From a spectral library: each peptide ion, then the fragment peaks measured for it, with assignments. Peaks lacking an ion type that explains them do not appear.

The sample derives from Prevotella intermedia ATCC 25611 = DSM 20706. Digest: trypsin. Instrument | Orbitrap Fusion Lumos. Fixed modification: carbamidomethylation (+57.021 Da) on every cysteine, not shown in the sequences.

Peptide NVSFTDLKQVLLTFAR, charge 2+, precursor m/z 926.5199
(120.080,10.5) immonium F,
(175.119,20.6) y1,
(186.123,83.5) a2,
(197.092,4.6) b2-17,
(207.113,12.3) SF-28 internal,
(214.118,62.7) b2,
(228.134,5.6) QV internal,
(235.107,18.9) SF internal,
(242.186,6.0) LK internal,
(246.156,5.1) y2,
(283.140,33.2) b3-18,
(301.151,16.9) b3,
(336.155,8.0) SFT internal,
(364.150,5.6) FTD internal,
(393.225,10.8) y3,
(430.208,10.6) b4-18,
(451.182,15.2) SFTD internal,
(494.272,25.3) y4,
(538.334,5.1) y9^2,
(607.356,24.3) y5,
(664.294,6.3) b6,
(702.913,5.1) y12^2,
(720.440,39.9) y6,
(776.448,9.5) y13^2,
(777.375,4.5) b7,
(810.959,4.8) y14-18^2,
(811.455,7.2) y14-17^2,
(819.508,44.9) y7,
(819.964,30.2) y14^2,
(869.498,5.0) y15^2,
(917.515,7.1) prec-18^2,
(918.008,17.5) prec-17^2,
(930.543,10.2) y8-17,
(947.566,100.0) y8,
(1033.531,8.0) b9,
(1058.635,5.4) y9-17,
(1075.660,74.2) y9,
(1188.744,49.4) y10,
(1303.771,46.8) y11,
(1387.800,5.0) y12-17,
(1404.819,55.6) y12,
(1551.886,22.2) y13,
(1620.906,4.5) y14-18,
(1621.905,6.1) y14-17,
(1638.919,50.4) y14
ID confidence: very strong, 99%

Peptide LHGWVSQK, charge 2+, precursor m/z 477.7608
(84.044,4.0) immonium Q-17,
(84.080,50.3) immonium K-17,
(86.096,14.8) immonium L/I,
(101.071,6.6) immonium Q,
(101.107,5.5) immonium K,
(110.071,26.3) immonium H,
(129.102,100.0) y1-18,
(130.086,13.7) y1-17,
(147.112,24.1) y1,
(195.087,5.8) HG internal,
(216.097,3.1) SQ internal,
(223.155,18.6) a2,
(244.108,9.5) GW internal,
(251.150,50.1) b2,
(257.161,4.5) y2-18,
(258.145,8.5) y2-17,
(275.171,6.1) y2,
(308.171,8.3) b3,
(343.176,8.1) GWV internal,
(362.203,21.1) y3,
(381.166,4.3) HGW internal,
(412.707,5.3) y7-17^2,
(421.219,55.4) y7^2,
(461.272,9.3) y4,
(480.235,5.1) HGWV internal,
(494.251,3.9) b4,
(593.319,5.5) b5,
(647.350,5.7) y5,
(662.341,3.6) b6-18,
(687.347,4.0) y6-17,
(704.371,51.5) y6,
(841.427,5.1) y7
ID confidence: very strong, 99%